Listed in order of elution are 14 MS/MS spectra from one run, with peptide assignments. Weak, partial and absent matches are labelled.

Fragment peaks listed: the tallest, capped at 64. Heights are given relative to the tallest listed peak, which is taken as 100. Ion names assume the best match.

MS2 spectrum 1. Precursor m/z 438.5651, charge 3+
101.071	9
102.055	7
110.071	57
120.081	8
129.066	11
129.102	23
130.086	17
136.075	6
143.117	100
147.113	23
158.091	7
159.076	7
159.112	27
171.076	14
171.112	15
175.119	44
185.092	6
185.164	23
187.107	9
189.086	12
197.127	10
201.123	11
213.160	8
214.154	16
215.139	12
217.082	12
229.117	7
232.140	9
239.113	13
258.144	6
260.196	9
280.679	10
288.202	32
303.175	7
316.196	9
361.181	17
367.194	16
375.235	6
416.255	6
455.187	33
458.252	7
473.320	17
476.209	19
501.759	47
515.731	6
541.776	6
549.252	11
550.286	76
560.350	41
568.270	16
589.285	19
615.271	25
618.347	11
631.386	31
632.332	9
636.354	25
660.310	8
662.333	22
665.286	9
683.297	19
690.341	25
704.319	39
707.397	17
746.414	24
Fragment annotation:
175.119: y1
288.202: y2
473.320: y3
560.350: y4
280.679: y4²⁺
631.386: y5
316.196: y5²⁺
746.414: y6
239.113: b2
455.187: b4
568.270: b5
683.297: b6
158.091: y1-NH3
665.286: b6-H2O
110.071: immonium H
Suggested sequence: HTTDLDASK[Carbamidomethyl]IR
Est. probability: 75%
Other candidates: -

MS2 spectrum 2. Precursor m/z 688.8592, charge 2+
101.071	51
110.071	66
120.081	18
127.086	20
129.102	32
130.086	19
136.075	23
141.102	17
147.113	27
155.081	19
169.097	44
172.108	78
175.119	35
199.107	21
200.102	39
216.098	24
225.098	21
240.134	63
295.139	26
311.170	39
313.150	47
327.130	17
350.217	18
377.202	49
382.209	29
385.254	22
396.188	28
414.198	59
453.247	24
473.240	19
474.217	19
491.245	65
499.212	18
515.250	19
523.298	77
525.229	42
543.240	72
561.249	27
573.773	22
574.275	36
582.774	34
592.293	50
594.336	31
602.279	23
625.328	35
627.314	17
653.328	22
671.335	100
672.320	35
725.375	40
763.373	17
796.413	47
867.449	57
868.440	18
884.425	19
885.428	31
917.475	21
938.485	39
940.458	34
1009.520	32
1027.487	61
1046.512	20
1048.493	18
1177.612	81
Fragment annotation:
175.119: y1
523.298: y5
594.336: y6
725.375: y7
796.413: y8
867.449: y9
938.485: y10
1009.520: y11
1177.612: y13
200.102: b2
101.071: a1
172.108: a2
240.134: internal APA
311.170: internal APAA
382.209: internal PAAAA
453.247: internal PAAAAA
Suggested sequence: [Carbamidomethyl]-AAPAAAAAMAPPGPR
Est. probability: 65%
Other candidates: -

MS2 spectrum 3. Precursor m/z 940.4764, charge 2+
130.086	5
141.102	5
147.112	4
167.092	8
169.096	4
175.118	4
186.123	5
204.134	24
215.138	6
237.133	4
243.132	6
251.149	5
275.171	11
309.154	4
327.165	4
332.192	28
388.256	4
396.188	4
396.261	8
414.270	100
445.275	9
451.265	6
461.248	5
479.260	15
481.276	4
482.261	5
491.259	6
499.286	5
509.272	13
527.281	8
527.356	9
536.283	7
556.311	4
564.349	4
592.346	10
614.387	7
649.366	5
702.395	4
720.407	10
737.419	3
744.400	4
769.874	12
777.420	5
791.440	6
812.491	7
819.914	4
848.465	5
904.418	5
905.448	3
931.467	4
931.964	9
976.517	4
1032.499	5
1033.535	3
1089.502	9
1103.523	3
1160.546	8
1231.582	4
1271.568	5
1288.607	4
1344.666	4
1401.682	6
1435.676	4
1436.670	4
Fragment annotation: none made
Suggested sequence: unknown

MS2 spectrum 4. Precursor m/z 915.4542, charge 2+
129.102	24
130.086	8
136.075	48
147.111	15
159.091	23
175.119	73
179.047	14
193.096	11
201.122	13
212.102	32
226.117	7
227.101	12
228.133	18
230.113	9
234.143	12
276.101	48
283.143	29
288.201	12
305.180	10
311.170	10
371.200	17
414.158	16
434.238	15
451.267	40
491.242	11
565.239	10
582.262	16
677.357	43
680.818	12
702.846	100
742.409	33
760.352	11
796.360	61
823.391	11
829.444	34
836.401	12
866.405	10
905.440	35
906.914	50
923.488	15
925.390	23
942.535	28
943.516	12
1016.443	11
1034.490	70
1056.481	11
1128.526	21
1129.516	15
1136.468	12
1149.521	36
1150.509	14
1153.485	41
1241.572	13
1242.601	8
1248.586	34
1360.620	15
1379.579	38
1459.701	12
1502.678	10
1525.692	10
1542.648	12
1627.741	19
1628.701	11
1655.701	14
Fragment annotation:
147.111: y1
234.143: y2
305.180: y3
491.242: y5
1360.620: y13
680.818: y13²⁺
1459.701: y14
823.391: y15²⁺
371.200: b3
866.405: b7
1525.692: b14
129.102: y1-H2O
130.086: y1-NH3
1627.741: y15-H2O
159.091: immonium W
Suggested sequence: LAWVSH[Carbamidomethyl]DSTVSVADASK
Est. probability: 35%
Other candidates: -

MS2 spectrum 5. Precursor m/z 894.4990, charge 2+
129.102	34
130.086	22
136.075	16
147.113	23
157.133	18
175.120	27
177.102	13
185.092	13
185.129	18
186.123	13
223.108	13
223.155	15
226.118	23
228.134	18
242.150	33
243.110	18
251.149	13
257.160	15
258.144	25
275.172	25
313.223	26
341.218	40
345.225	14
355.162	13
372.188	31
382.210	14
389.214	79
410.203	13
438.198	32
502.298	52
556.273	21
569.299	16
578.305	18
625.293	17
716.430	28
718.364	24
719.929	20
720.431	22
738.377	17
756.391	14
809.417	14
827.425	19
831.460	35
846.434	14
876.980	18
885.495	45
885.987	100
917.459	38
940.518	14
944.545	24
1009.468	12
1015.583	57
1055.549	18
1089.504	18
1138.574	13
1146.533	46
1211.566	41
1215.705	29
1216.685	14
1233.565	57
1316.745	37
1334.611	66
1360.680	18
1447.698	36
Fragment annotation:
147.113: y1
275.172: y2
389.214: y3
502.298: y4
716.430: y6
831.460: y7
944.545: y8
1015.583: y9
1215.705: y11
1316.745: y12
129.102: y1-H2O
130.086: y1-NH3
257.160: y2-H2O
258.144: y2-NH3
372.188: y3-NH3
556.273: b5-NH3
756.391: b7-NH3
827.425: b8-NH3
940.518: b9-NH3
1055.549: b10-NH3
578.305: b11-H2O²⁺
885.495: precursor-H2O²⁺
885.987: precursor-NH3²⁺
157.133: internal IA-CO
185.129: internal IA
228.134: internal IN
243.110: internal NQ
341.218: internal IIN
Suggested sequence: QTGK[Carbamidomethyl]TSIAIDTIINQK
Est. probability: 60%
Other candidates: [Carbamidomethyl]-QTGKTSIAIDTIINQK (confidence 10%)

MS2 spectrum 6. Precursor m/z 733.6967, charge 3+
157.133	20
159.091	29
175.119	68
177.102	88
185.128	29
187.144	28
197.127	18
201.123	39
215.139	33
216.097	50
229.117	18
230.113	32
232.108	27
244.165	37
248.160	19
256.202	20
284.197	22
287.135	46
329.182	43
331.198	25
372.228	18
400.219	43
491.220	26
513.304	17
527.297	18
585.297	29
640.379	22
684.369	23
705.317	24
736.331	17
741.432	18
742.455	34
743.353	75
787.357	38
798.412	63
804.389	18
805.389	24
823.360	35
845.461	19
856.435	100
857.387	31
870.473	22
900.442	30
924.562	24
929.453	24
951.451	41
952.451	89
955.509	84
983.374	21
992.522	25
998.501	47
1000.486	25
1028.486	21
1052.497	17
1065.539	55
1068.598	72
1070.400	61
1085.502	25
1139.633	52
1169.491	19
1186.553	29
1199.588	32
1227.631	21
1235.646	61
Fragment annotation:
248.160: y2
787.357: y6
900.442: y7
1199.588: y10
585.297: b5
684.369: b6
798.412: b7
929.453: b8
1000.486: b9
1186.553: b11
Suggested sequence: ERVEAVNMAEGIIH[Carbamidomethyl]DTETK
Est. probability: 30%
Other candidates: -

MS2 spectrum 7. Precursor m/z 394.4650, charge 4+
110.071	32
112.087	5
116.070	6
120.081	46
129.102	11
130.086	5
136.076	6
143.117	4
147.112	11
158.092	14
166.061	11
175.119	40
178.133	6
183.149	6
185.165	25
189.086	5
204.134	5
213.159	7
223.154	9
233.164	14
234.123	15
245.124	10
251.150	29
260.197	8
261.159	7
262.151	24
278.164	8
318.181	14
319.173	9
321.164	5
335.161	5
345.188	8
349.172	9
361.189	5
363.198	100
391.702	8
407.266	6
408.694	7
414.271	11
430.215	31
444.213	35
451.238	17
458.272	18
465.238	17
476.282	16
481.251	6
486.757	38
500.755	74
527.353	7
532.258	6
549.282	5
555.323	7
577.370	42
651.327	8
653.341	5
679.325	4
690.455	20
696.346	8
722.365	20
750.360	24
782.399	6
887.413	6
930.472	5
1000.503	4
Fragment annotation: none made
Suggested sequence: unassigned

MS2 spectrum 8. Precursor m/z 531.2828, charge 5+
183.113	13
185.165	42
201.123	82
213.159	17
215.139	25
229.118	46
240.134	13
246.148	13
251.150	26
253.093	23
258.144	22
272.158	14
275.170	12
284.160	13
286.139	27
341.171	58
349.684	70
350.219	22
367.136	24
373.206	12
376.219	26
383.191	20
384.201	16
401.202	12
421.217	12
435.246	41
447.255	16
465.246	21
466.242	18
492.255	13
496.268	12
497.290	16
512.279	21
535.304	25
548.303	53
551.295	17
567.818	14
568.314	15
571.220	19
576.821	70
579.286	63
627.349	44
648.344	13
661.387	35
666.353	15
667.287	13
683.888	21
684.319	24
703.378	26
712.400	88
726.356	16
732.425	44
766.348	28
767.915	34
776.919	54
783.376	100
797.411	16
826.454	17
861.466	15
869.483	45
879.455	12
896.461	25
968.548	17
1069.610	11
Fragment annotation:
275.170: y2
376.219: y3
447.255: y4
548.303: y5
661.387: y6
732.425: y7
869.483: y8
435.246: y8²⁺
968.548: y9
535.304: y10²⁺
213.159: b2
350.219: b3
465.246: b4
579.286: b5
726.356: b6
783.376: b7
896.461: b8
258.144: y2-NH3
576.821: y11-H2O²⁺
766.348: b7-NH3
383.191: b7-H2O²⁺
185.165: a2
551.295: a5
183.113: internal TV-H2O
201.123: internal TV
215.139: internal IT
251.150: internal IH
253.093: internal HD
286.139: internal VE[Carbamidomethyl]
367.136: internal HDN
Suggested sequence: VIHDNFGIVE[Carbamidomethyl]GLMTTVHAITATQK
Est. probability: 45%
Other candidates: VIHDNFGIVEGLM[Carbamidomethyl]TTVHAITATQK (confidence 25%)

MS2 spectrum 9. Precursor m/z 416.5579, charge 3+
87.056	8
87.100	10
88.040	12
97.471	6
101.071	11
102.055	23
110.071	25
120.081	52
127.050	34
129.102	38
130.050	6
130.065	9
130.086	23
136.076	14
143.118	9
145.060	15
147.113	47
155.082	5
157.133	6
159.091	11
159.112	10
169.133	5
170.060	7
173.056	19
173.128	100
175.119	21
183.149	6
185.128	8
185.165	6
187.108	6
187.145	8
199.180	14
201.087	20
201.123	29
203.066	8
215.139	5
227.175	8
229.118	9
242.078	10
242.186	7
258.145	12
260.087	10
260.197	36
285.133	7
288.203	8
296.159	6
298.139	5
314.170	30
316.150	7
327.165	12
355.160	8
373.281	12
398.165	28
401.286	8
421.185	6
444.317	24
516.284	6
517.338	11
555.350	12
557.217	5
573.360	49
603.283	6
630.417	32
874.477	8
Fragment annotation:
147.113: y1
260.197: y2
373.281: y3
187.145: y3²⁺
444.317: y4
573.360: y5
173.056: b2
260.087: b3
129.102: y1-H2O
130.086: y1-NH3
242.186: y2-H2O
555.350: y5-H2O
242.078: b3-H2O
355.160: b4-H2O
557.217: b6-H2O
145.060: a2
296.159: internal EAL-H2O
298.139: internal DSL-H2O
314.170: internal EAL
316.150: internal DSL
88.040: immonium D
102.055: immonium E
Suggested sequence: GDSLDSVEALIK as its M+1 isotope
Est. probability: 50%
Other candidates: GDSLDSVEALLK as its M+1 isotope (confidence 50%)

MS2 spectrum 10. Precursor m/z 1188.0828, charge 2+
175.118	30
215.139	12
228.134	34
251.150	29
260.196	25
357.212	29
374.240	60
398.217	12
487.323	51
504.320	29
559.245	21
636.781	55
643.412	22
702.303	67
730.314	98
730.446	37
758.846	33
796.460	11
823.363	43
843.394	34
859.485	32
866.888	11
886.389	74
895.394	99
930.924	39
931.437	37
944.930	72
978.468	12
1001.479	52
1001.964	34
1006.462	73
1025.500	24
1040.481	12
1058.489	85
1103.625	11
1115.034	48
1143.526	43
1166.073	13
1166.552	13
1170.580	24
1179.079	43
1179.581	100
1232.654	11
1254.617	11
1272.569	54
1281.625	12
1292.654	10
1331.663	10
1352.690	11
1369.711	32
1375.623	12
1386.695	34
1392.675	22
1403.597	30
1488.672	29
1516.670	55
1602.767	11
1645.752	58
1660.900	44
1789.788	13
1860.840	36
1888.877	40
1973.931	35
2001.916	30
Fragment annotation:
260.196: y2
374.240: y3
487.323: y4
643.412: y6
730.446: y7
859.485: y8
1103.625: y10
1232.654: y11
1369.711: y12
730.314: b6
843.394: b7
1006.462: b8
1143.526: b9
1272.569: b10
636.781: b10²⁺
1403.597: b11
702.303: b11²⁺
1516.670: b12
758.846: b12²⁺
1645.752: b13
823.363: b13²⁺
866.888: b14²⁺
1789.788: b15
895.394: b15²⁺
1888.877: b16
944.930: b16²⁺
2001.916: b17
1001.479: b17²⁺
1058.489: b18²⁺
1115.034: b19²⁺
357.212: y3-NH3
1352.690: y12-NH3
886.389: b15-H2O²⁺
978.468: a8
1973.931: a17
1179.079: precursor-H2O²⁺
1179.581: precursor-NH3²⁺
228.134: internal IN
Suggested sequence: [Carbamidomethyl]-TREGNDLYHEMIESGVINLK
Est. probability: 35%
Other candidates: TRE[Carbamidomethyl]GNDLYHEMIESGVINLK (confidence 15%); TREGND[Carbamidomethyl]LYHEMIESGVINLK (confidence 10%)

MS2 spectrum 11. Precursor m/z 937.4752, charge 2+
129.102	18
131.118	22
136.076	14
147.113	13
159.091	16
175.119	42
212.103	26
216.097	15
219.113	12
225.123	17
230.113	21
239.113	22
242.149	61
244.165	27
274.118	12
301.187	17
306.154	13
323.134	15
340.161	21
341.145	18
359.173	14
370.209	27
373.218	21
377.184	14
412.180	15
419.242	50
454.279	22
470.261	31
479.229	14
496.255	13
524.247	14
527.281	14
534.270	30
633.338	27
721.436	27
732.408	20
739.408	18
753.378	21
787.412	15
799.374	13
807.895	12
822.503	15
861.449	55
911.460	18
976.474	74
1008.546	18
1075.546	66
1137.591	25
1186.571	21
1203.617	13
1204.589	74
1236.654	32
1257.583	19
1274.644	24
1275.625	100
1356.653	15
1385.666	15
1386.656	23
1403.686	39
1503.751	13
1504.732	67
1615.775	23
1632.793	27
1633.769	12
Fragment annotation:
175.119: y1
419.242: y3
534.270: y4
633.338: y5
732.408: y6
861.449: y7
976.474: y8
1075.546: y9
1204.589: y10
1275.625: y11
1403.686: y12
1504.732: y13
1632.793: y14
242.149: b2
370.209: b3
1186.571: y10-H2O
1385.666: y12-H2O
1386.656: y12-NH3
1615.775: y14-NH3
807.895: y14-H2O²⁺
225.123: b2-NH3
212.103: internal QT-H2O
230.113: internal QT
Suggested sequence: LQQTQAQ[Deamidated]VDEVVDIMR
Est. probability: 95%
Other candidates: -

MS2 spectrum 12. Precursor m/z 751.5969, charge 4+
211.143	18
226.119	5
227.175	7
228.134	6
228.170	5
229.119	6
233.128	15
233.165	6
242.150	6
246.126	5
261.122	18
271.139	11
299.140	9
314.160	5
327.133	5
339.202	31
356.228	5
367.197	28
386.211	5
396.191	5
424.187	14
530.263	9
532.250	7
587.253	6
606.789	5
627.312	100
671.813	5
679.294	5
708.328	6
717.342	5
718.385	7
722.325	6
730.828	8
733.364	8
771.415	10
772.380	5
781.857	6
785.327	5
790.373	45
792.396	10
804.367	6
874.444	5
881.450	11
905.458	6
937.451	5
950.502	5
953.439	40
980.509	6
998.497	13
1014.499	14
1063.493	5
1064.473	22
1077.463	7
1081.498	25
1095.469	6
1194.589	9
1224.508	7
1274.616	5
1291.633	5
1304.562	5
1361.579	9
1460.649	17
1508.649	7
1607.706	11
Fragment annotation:
367.197: y3
530.263: y4
627.312: y5
314.160: y5²⁺
790.373: y6
953.439: y7
1081.498: y8
1194.589: y9
1291.633: y10
271.139: b3
1508.649: b13
1064.473: y8-NH3
1274.616: y10-NH3
211.143: internal PL
228.134: internal NI
233.128: internal YP-CO
242.150: internal LQ
261.122: internal YP
299.140: internal YY-CO
327.133: internal YY
339.202: internal PLQ
424.187: internal YYP
587.253: internal YYPY
Suggested sequence: VGNIE[Carbamidomethyl]YFGMGGYYGFPLQYYPYYGK
Est. probability: 50%
Other candidates: [Carbamidomethyl]-VGNIEYFGMGGYYGFPLQYYPYYGK (confidence 15%)

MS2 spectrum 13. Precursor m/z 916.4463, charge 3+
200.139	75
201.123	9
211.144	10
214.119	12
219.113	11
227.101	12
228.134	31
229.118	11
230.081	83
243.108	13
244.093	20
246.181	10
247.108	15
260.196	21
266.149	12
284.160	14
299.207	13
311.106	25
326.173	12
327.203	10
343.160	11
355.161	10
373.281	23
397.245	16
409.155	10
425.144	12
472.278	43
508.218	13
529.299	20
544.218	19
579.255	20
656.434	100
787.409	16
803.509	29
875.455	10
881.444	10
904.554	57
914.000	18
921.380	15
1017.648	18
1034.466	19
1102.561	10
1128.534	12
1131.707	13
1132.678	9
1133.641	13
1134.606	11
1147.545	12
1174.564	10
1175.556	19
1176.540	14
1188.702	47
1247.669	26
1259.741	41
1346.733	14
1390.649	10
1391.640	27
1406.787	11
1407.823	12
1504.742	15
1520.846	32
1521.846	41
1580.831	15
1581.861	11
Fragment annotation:
246.181: y2
472.278: y4
1247.669: y10
1346.733: y11
1580.831: y13
228.134: b2
343.160: b3
200.139: a2
Suggested sequence: NIDQSEFEGFSFVNSEFLK[Carbamidomethyl]PEVK
Est. probability: 30%
Other candidates: NIDQSEFEGFSFVNSE[Carbamidomethyl]FLKPEVK (confidence 5%)

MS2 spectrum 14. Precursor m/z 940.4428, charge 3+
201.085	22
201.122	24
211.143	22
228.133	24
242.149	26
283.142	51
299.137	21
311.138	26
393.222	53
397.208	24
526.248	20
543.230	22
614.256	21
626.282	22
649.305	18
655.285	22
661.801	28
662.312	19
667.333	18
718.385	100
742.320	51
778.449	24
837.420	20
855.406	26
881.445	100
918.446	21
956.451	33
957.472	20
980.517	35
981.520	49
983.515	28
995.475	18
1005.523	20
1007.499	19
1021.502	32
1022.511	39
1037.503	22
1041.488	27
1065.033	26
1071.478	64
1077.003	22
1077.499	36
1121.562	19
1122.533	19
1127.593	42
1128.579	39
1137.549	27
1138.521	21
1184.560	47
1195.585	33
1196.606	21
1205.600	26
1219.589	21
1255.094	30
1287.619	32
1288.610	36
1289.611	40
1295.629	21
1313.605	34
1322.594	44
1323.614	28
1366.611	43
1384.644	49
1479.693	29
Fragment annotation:
397.208: y3
526.248: y4
655.285: y5
742.320: y6
855.406: y7
956.451: y8
1071.478: y9
1184.560: y10
1313.605: y11
1384.644: y12
1007.499: b9
626.282: b11²⁺
1322.594: b12
661.801: b12²⁺
1138.521: b21-H2O²⁺
Suggested sequence: AC[Carbamidomethyl]SLAK[Carbamidomethyl]TAFDEAIAELDTLSEESYK
Est. probability: 60%
Other candidates: [Carbamidomethyl]-AC[Carbamidomethyl]SLAKTAFDEAIAELDTLSEESYK (confidence 5%)

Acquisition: The sample analysed here came from Mus musculus. The sample: genotype: wild type. Digestion: trypsin. The mass spectrometer used was Q Exactive Plus, with HCD as the fragmentation method.